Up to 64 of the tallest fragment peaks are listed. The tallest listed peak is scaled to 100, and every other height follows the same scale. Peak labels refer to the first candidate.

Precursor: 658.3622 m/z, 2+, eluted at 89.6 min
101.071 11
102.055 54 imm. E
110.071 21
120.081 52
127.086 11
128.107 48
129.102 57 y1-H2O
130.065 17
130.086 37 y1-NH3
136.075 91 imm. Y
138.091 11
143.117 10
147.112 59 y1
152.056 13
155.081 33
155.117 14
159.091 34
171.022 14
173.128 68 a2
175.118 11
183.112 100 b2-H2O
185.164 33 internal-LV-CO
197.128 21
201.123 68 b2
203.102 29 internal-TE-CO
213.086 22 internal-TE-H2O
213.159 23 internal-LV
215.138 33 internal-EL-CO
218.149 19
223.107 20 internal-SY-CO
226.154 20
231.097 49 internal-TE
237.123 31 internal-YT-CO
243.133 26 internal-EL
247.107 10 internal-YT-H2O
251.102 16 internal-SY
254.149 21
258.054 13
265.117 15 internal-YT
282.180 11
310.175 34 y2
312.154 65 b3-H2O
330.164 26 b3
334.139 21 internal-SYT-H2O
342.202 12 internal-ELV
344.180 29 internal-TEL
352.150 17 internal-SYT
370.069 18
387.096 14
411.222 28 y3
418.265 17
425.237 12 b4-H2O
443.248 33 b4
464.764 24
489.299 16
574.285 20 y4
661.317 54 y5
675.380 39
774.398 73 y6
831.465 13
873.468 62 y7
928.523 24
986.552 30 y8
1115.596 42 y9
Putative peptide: VTELVLSYTYK
Confidence in the match: 99%
Not ruled out: none found
Formula: C62H98N12O19
Calculated monoisotopic mass: 1314.7071 Da
Precursor error: +2.1 ppm
Protein match: Fructose-bisphosphate aldolase (bma-aldo-1, A0A0H5S7G0)
Location: 205-215

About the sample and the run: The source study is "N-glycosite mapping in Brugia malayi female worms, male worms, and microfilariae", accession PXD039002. The biological source of the sample is Brugia malayi. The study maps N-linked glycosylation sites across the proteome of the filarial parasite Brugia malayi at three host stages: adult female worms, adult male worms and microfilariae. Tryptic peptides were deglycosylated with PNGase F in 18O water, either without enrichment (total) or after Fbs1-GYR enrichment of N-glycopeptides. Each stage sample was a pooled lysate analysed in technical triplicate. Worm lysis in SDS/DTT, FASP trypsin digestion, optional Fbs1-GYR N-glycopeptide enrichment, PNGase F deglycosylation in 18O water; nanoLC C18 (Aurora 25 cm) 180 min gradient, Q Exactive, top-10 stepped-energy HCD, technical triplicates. Sample conditions: material: microfilariae; time: microfilariae; treatment: PNGase F deglycosylation in 18O water; extract: total tryptic peptides (no enrichment). Proteolysis: trypsin. Instrument: Q Exactive; fragmentation: HCD.